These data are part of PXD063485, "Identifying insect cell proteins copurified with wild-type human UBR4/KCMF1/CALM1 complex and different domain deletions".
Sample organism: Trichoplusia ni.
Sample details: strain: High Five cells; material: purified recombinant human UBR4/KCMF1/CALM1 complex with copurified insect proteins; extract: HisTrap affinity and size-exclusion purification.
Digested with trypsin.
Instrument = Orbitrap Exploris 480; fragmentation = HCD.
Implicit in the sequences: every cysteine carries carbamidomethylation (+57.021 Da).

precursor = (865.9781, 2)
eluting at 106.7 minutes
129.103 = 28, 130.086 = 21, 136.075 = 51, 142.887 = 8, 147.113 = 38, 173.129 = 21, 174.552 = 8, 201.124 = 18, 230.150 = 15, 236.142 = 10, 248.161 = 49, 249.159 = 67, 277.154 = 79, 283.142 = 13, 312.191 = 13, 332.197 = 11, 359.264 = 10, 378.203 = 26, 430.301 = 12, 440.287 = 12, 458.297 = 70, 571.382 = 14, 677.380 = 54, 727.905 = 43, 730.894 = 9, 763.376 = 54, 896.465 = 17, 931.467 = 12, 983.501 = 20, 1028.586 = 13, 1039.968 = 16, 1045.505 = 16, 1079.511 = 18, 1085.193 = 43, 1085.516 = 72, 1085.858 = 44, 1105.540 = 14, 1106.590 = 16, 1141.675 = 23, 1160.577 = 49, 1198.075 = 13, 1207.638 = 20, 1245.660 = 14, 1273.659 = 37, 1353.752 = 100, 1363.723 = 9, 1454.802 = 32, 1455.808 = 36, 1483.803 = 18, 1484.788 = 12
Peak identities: {"y1-H2O": 129.103, "y1-NH3": 130.086, "imm. Y": 136.075, "y1": 147.113, "y2-H2O": 230.150, "y2": 248.161, "a2": 249.159, "b2": 277.154, "int LTP": 312.191, "b3": 378.203, "y4-H2O": 440.287, "y4": 458.297, "y5": 571.382, "y11 2+": 677.380, "y12 2+": 727.905, "y8": 1028.586, "y9": 1141.675, "b9": 1160.577, "a10": 1245.660, "b10": 1273.659, "y11": 1353.752, "y12": 1454.802, "a12": 1455.808, "b12": 1483.803}
ID: YLTPDLWRDIPLTK
Match confidence: secure
Modifications: none | Molecular formula: C82H127N19O22 | Monoisotopic mass: 1729.9403 Da | Matched intensity: 63% | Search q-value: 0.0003 | Protein: Small ribosomal subunit protein uS5 (LOC113507345, A0A7E5WYR8) | Protein positions: 240-253 | Taxon: Trichoplusia ni | Observed mass: 1729.942 Da | Cleavage: one end was not made by the enzyme